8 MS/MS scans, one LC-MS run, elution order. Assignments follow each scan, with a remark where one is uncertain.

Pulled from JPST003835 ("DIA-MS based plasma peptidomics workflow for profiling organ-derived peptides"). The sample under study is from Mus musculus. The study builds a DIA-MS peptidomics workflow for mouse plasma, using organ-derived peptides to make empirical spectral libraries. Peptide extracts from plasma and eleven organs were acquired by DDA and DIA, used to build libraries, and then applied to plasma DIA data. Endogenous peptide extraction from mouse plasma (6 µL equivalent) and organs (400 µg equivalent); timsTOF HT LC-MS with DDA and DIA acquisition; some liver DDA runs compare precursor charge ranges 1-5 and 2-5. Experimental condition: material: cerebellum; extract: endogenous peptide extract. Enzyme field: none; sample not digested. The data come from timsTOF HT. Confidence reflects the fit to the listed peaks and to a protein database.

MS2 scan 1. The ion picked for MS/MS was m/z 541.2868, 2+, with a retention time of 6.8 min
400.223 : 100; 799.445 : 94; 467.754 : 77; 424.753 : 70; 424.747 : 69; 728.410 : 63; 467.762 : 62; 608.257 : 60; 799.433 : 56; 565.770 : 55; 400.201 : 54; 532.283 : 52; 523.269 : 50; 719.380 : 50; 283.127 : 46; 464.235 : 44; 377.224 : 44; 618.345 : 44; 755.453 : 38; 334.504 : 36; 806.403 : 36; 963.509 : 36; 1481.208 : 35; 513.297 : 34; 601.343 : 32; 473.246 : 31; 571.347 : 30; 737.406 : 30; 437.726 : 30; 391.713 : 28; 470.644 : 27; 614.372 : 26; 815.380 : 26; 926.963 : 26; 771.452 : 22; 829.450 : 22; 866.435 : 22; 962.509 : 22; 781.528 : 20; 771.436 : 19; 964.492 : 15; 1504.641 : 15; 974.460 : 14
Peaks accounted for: y2 +YT (283.13) | y6 (737.41) | y7 +E (866.44) | b5 (614.37) | b6 +N (728.41) | b7 +A (799.45) | b7^2 (400.22) | b8 +Y (962.51) | y6-H2O (719.38) | b7-NH3^2 (391.71) | b8-NH3^2 (473.25) | a7 (771.45) | prec-H2O^2 (532.28)
Putative IDs:
1. SKERLNAYT: probable

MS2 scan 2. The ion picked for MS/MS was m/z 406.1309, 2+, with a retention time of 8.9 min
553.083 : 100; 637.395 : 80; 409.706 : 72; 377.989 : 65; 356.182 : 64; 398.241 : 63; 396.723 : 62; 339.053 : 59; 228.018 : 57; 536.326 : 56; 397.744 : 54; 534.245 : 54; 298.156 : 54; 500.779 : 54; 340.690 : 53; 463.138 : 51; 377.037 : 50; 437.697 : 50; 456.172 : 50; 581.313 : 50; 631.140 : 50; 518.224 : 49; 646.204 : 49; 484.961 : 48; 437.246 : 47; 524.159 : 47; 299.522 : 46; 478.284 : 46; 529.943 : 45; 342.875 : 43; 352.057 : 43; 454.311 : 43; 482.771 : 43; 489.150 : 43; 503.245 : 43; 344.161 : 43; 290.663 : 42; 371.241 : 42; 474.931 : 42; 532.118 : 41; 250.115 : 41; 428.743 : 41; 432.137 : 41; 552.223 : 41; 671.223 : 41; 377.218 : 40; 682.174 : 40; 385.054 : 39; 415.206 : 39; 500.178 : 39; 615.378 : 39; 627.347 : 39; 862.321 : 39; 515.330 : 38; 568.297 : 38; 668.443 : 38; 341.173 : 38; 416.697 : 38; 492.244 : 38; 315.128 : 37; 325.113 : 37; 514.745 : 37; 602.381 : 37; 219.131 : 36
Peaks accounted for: nothing assigned
Putative IDs: not identified

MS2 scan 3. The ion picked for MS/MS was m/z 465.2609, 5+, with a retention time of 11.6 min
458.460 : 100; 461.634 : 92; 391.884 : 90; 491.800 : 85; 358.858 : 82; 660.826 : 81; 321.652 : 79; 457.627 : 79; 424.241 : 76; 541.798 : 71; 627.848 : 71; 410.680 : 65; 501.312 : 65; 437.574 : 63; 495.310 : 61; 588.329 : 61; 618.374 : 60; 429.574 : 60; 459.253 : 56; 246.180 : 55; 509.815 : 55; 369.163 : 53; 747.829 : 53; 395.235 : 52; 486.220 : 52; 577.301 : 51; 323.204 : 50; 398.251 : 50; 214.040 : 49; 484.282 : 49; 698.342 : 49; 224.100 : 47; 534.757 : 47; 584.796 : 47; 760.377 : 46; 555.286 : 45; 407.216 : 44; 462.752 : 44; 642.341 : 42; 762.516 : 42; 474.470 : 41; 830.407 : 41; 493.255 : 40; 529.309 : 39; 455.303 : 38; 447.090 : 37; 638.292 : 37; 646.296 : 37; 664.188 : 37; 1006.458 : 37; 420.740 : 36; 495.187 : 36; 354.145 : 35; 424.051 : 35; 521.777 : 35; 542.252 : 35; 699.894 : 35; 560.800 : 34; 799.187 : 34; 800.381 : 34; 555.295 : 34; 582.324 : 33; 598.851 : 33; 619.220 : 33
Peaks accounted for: nothing assigned
Putative IDs: unidentified

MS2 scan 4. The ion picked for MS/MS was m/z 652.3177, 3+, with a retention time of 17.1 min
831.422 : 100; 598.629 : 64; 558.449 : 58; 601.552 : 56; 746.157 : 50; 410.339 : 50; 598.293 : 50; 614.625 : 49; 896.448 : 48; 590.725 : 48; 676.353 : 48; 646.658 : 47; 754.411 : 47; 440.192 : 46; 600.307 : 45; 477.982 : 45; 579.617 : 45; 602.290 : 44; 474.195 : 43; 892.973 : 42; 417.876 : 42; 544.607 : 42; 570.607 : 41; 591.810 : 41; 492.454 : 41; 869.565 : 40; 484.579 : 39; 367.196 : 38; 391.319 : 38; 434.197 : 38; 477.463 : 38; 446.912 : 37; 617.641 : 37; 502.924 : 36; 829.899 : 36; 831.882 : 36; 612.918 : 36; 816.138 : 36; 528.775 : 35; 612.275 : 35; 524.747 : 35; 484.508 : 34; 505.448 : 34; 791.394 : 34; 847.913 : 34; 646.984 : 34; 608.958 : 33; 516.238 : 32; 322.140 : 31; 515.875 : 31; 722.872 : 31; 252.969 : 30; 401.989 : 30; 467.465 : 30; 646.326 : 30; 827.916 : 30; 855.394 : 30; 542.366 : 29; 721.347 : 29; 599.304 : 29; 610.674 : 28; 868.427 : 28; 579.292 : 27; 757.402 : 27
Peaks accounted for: nothing assigned
Putative IDs: no peptide assigned

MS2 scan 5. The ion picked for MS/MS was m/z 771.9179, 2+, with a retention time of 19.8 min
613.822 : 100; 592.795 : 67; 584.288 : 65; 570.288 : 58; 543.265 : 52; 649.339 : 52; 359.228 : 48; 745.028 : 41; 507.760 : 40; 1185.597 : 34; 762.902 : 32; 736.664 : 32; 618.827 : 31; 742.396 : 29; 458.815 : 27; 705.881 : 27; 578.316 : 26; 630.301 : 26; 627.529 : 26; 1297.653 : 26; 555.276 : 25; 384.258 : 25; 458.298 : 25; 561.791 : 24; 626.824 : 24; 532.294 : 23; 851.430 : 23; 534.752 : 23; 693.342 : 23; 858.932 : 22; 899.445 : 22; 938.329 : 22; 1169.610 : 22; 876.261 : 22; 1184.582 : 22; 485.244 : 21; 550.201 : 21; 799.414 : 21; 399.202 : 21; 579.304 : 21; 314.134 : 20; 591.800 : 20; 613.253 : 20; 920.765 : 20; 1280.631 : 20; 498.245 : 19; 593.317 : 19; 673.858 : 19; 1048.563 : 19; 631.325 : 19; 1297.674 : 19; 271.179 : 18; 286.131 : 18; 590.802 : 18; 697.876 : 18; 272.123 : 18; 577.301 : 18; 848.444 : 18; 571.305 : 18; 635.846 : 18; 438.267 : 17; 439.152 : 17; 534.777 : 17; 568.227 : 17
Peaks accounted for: y3 +LLN (359.23) | y4 +V (458.30) | b3 +AAK (271.18) | b10 (899.45) | b12^2 +DA (543.27) | b13 +V (1184.58) | b13^2 (592.80) | b14 +L (1297.67) | b14^2 (649.34) | b15^2 +L (705.88) | b12-NH3^2 (534.75) | b13-NH3^2 (584.29) | b14-NH3 (1280.63) | prec-H2O^2 (762.90)
Putative IDs:
1. AAKPGANSTTDAVLLN: favoured

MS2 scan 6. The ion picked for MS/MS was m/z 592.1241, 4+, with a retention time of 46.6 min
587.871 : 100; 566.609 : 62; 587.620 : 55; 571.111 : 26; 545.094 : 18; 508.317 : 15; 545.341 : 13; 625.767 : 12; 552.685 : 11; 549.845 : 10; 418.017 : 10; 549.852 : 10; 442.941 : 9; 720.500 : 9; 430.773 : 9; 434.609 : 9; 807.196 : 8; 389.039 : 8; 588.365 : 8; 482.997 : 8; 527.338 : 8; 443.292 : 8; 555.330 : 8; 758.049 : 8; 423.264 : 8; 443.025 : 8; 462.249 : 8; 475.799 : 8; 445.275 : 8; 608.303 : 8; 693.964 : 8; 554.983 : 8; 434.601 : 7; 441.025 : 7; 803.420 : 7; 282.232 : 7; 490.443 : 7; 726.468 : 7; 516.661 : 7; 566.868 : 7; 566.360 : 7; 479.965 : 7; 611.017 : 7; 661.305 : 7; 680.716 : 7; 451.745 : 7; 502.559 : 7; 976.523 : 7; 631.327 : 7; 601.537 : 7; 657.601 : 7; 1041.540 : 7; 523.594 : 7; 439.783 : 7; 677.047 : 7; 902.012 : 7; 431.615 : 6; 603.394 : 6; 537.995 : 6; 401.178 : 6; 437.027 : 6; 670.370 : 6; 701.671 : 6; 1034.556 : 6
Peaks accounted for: nothing assigned
Putative IDs: no reliable match

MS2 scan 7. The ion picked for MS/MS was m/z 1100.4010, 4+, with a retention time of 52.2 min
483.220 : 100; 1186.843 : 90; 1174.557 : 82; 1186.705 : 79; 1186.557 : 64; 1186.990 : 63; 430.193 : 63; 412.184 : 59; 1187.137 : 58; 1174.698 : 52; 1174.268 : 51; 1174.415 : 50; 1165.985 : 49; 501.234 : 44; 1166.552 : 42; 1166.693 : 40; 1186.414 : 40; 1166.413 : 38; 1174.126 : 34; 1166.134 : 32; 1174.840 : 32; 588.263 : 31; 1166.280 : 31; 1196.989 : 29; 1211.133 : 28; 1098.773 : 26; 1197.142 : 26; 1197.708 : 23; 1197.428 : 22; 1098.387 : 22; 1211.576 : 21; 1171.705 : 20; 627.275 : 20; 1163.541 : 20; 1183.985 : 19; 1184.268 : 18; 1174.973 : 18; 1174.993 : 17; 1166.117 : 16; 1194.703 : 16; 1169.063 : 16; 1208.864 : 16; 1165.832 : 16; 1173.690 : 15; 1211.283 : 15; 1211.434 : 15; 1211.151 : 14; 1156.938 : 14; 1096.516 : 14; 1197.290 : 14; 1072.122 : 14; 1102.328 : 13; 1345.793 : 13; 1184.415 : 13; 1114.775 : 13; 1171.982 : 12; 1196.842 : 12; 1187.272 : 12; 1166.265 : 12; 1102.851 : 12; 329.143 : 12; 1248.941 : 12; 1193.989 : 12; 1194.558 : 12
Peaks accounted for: nothing assigned
Putative IDs: unknown

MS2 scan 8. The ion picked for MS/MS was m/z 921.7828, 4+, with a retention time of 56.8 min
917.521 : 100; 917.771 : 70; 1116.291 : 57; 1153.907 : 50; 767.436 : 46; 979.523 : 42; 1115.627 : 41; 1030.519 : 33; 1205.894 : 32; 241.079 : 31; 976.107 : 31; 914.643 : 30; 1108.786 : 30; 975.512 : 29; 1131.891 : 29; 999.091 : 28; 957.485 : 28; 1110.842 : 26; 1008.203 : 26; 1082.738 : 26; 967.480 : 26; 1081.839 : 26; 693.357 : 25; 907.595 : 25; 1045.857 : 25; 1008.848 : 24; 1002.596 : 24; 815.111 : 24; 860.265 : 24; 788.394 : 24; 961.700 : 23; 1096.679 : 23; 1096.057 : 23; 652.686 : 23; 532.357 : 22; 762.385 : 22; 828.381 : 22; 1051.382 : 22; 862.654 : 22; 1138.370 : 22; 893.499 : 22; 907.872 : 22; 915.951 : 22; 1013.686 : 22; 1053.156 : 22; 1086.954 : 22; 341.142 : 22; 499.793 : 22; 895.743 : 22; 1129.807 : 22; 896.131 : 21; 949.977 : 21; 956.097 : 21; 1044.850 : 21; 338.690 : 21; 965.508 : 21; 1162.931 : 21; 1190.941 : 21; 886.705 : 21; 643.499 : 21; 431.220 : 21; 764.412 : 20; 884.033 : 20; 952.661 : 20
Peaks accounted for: nothing assigned
Putative IDs: not identified